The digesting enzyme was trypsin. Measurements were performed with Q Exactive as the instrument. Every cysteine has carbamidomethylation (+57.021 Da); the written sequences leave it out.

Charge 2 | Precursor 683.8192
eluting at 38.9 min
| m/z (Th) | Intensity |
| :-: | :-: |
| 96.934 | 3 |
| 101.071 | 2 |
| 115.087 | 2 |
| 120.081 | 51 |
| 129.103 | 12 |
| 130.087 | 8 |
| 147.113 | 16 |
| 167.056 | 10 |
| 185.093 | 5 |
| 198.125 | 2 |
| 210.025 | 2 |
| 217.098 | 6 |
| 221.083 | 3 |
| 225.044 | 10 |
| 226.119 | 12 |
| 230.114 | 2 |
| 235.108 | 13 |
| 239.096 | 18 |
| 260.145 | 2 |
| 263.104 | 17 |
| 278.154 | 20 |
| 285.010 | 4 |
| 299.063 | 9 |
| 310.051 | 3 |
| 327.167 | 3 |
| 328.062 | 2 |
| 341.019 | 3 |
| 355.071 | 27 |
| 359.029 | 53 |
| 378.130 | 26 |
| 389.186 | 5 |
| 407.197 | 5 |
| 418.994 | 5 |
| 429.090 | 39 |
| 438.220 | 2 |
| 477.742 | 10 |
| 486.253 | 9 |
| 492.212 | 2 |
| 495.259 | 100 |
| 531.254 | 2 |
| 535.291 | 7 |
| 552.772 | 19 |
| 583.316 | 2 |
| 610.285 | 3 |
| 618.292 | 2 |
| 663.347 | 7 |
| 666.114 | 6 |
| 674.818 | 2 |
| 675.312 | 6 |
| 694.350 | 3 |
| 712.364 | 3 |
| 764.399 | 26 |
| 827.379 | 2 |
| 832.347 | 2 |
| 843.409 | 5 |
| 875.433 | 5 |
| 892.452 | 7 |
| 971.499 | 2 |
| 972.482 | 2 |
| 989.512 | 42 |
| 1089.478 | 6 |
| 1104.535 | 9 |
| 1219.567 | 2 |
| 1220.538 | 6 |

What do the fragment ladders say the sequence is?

For precursor m/z 683.8192 and charge 2+: neutral mass 1365.624 Da.

y ions, from the C-terminus, starting at water plus a proton (19.018):
y1 147.113: +128.095 = K
y2 278.154: +131.041 = M
y3 407.197: +129.043 = E
y4 535.291: +128.094 = K
y5 663.347: +128.056 = Q
y6 764.399: +101.052 = T
y7 892.452: +128.053 = Q
y8 989.512: +97.060 = P
y9 1104.535: +115.023 = D
y10 1219.567: +115.032 = D
Last y ion to MH+: 147.06 = F

b series, reading in from the N-terminus, initial value a proton (1.007):
b2 263.104: +262.097 = possibly D + F, or M + M
b3 378.130: +115.026 = D
b ion 832.347: +454.217 = a gap, left open
b ion 1089.478: +257.131 = possibly A + W, or E + K, or R + T
b ion 1220.538: +131.060 = M
Beyond the last b ion, up to the whole peptide (MH+, less water): 128.08 = K

The peptide that matches is FDDPQTQKEMK, with a calculated mass of 1365.623 Da.

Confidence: 99%
Annotation: y1 147.113; y2 278.154; y3 407.197; y4 535.291; y5 663.347; y6 764.399; y7 892.452; y8 989.512; y8 2+ 495.259; y9 1104.535; y9 2+ 552.772; y10 1219.567; y10 2+ 610.285; b2 263.104; b3 378.130; b7 832.347; b9 1089.478; b10 1220.538; y1-H2O 129.103; y1-NH3 130.087; y2-H2O 260.145; y3-H2O 389.186; y7-NH3 875.433; y7-NH3 2+ 438.220; y8-H2O 971.499; y8-NH3 972.482; y8-H2O 2+ 486.253; a2 235.108; prec-H2O 2+ 674.818; prec-NH3 2+ 675.312; internal PQ-CO 198.125; internal PQ 226.119; internal QT 230.114; internal PQT 327.167; internal PQTQKE 712.364; imm Q 101.071; imm F 120.081